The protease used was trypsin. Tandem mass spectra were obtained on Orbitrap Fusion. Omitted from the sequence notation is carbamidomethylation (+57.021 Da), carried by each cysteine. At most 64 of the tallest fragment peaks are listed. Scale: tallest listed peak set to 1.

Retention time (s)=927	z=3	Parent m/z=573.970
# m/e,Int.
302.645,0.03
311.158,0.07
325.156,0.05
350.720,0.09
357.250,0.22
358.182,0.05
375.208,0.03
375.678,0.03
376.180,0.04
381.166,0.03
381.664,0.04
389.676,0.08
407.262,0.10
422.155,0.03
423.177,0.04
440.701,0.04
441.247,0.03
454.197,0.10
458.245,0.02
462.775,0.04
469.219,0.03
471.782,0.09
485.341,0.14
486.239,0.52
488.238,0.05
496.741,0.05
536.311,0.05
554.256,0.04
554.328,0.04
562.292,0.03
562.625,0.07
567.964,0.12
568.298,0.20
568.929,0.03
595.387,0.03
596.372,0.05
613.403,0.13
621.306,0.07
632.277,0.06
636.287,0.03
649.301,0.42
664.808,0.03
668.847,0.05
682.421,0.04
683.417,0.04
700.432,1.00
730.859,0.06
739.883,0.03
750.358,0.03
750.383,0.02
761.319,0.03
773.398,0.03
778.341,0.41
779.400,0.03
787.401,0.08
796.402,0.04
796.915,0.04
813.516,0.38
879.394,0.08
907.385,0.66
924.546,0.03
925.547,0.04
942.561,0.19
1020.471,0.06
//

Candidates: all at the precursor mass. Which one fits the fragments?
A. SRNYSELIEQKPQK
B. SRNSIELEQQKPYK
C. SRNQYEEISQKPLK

The answer is C, SRNQYEEISQKPLK. Tally of matched b and y ions: 2 for A, 2 for B and 22 for C.

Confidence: 0.99
Ions assigned:
- 325.156: b(5)^2+
- 350.720: y(6)^2+
- 357.250: y(3)
- 358.182: b(3)
- 381.166: b(6)-NH3^2+
- 389.676: b(6)^2+
- 407.262: y(7)^2+
- 422.155: internal-YEE
- 441.247: internal-SQKP
- 454.197: b(7)^2+
- 458.245: a(4)
- 462.775: y(8)-H2O^2+
- 469.219: b(4)-NH3
- 471.782: y(8)^2+
- 485.341: y(4)
- 486.239: b(4)
- 536.311: y(9)^2+
- 554.256: b(9)^2+
- 567.964: parent-H2O^3+
- 568.298: parent-NH3^3+
- 596.372: y(5)-NH3
- 613.403: y(5)
- 621.306: a(5)
- 632.277: b(5)-NH3
- 649.301: b(5)
- 682.421: y(6)-H2O
- 700.432: y(6)
- 730.859: b(12)^2+
- 761.319: b(6)-NH3
- 778.341: b(6)
- 787.401: b(13)^2+
- 813.516: y(7)
- 879.394: a(7)
- 907.385: b(7)
- 924.546: y(8)-H2O
- 942.561: y(8)
- 1020.471: b(8)